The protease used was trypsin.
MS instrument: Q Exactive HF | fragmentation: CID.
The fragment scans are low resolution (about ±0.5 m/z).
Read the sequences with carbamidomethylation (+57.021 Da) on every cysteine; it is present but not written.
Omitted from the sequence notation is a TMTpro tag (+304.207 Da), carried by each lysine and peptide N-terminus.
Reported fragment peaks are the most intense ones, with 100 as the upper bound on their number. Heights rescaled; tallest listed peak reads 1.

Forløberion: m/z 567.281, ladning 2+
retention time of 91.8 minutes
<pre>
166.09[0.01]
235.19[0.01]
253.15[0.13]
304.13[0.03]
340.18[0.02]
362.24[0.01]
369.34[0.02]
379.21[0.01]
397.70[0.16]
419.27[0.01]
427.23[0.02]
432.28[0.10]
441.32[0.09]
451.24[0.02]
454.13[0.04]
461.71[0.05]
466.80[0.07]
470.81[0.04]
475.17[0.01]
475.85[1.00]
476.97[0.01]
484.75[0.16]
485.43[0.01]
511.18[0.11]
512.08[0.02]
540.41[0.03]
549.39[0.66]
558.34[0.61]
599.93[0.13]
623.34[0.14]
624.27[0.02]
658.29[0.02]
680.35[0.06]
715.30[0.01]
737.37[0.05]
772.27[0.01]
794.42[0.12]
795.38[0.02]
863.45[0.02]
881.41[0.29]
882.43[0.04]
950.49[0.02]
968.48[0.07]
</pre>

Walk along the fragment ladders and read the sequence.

Taking the precursor at m/z 567.281 with its charge of 2+, we get a neutral mass of 1132.547 Da.

Series: y; read from: C-terminus; start: water plus a proton (19.018):
y1 166.09: +147.07 = F
y2 253.15: +87.06 = S
y3 340.18: +87.03 = S
y? 454.13: +113.95 = a mass that would fit N, or G + G
y? 511.18: +57.05 = G
Beyond the last y ion, up to the whole peptide (MH+): 622.37 = a stretch that the mass alone does not identify

b-ion ladder, read starting at the N-terminus, from a single proton (1.007):
b1 362.24: +361.23 = G with the terminal +304.21
b2 419.27: +57.03 = G
b4 623.34: +204.07 = a gap that fits F + G, or G + M(+15.99) (order open)
b5 680.35: +57.01 = G
b6 737.37: +57.02 = G
b7 794.42: +57.05 = G
b8 881.41: +86.99 = S
b9 968.48: +87.07 = S
From the last b ion to the whole peptide (MH+, less water): 147.06 = F

Reading, N- to C-terminus: GG<gap 204.07>GGGSSF (unresolved stretches are given as masses).

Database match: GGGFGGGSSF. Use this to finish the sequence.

The gap of 204.07 is GF, calculated 204.090.
Calculated mass 1132.547 Da; observed 1132.547 Da.

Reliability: near certain
Assignments: y(1) 166.09, y(2) 253.15, y(3) 340.18, b(1) 362.24, b(2) 419.27, y(5) 454.13, y(6) 511.18, y(6) M+1 512.08, precursor-H2O++ 558.34, b(4) 623.34, b(4) M+1 624.27, b(5) 680.35, b(6) 737.37, b(7) 794.42, b(7) M+1 795.38, b(8)-H2O 863.45, b(8) 881.41, b(8) M+1 882.43, b(9)-H2O 950.49, b(9) 968.48